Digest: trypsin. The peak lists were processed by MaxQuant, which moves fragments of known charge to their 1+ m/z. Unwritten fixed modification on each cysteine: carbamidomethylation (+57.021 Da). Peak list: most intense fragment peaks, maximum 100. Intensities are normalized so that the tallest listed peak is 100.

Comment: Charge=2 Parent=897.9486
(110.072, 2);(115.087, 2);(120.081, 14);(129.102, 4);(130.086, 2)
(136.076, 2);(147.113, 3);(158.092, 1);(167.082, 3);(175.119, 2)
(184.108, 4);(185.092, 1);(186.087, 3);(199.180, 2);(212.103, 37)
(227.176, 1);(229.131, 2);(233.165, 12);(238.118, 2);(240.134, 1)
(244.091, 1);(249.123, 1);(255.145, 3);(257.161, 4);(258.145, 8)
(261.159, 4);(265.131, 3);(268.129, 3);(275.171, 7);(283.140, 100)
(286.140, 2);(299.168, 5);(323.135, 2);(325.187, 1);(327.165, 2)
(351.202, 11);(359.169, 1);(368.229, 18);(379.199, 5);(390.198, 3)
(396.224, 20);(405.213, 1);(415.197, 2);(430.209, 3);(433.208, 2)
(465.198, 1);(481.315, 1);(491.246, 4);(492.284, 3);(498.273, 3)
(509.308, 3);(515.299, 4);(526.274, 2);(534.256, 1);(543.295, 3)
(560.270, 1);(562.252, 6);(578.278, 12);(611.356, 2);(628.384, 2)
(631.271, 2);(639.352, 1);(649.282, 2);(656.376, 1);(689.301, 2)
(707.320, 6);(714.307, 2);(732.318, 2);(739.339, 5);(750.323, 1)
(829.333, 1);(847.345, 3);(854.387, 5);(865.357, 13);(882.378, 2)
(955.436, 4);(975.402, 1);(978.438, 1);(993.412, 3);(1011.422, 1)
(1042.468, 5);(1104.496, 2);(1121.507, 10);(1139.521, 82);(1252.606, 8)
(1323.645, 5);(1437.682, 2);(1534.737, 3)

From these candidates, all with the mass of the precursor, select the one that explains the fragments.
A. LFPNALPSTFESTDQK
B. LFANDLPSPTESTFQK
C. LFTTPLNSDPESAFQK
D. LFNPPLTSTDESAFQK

Answer: A (LFPNALPSTFESTDQK). Compare the matched b and y ions: 17 for A, 4 for B, 4 for C and 5 for D.

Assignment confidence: confident, 99%
Ions assigned: 120.081: imm F; 129.102: y1-H2O; 130.086: y1-NH3; 147.113: y1; 233.165: a2; 257.161: y2-H2O; 258.145: y2-NH3; 261.159: b2; 268.129: internal PST-H2O; 275.171: y2; 283.140: internal PNA; 286.140: internal PST; 359.169: internal FPN; 390.198: y3; 396.224: internal PNAL; 430.209: internal FPNA; 433.208: internal PSTF; 465.198: internal STFE; 491.246: y4; 515.299: a5; 543.295: b5; 560.270: y5-H2O; 562.252: internal PSTFE; 578.278: y5; 628.384: a6; 639.352: b6-NH3; 649.282: internal PSTFES; 656.376: b6; 707.320: y6; 854.387: y7; 955.436: y8; 1042.468: y9; 1121.507: y10-H2O; 1139.521: y10; 1252.606: y11; 1323.645: y12; 1437.682: y13; 1534.737: y14